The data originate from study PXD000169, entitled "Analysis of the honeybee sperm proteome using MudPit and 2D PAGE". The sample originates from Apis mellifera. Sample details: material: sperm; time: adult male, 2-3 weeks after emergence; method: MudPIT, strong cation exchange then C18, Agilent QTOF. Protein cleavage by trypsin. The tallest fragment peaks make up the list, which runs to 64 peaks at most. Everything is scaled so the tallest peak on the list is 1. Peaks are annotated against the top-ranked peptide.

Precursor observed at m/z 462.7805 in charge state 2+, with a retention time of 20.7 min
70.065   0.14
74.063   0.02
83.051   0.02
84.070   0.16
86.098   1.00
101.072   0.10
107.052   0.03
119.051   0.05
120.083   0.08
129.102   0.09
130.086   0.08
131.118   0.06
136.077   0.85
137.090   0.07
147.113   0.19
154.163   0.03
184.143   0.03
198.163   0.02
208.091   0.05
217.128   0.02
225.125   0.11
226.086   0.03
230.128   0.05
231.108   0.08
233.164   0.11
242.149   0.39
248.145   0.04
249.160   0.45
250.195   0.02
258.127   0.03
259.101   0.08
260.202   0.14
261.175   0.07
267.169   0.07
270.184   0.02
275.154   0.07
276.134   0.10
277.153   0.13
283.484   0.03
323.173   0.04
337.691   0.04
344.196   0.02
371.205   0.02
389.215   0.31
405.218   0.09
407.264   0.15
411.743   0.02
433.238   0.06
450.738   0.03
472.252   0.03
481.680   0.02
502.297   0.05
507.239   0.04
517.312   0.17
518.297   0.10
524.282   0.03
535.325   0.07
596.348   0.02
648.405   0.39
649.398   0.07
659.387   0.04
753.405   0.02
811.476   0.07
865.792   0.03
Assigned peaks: immonium L/I = 86.098; immonium Q = 101.072; immonium F = 120.083; y1-18 = 129.102; y1-17 = 130.086; immonium Y = 136.077; y1 = 147.113; int. LQ = 242.149; a2 = 249.160; y2 = 260.202; int. QF = 276.134; b2 = 277.153; int. LQF = 389.215; int. YLQ = 405.218; y3 = 407.264; int. LQFI = 502.297; y4-18 = 517.312; b4 = 518.297; y4 = 535.325; y5 = 648.405; y5 M+1 = 649.398; y6 = 811.476
Ranking:
#1 LYLQFIK (very strong)
Mods: none; Formula: C47H73N9O10; Calculated mass: 923.5480 Da; Error: -1.7 ppm; Matched intensity: 72%; Cleavages seen: 6 of 6; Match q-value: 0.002; Protein's organism: Apis mellifera; Peptide ends: one end was not made by the enzyme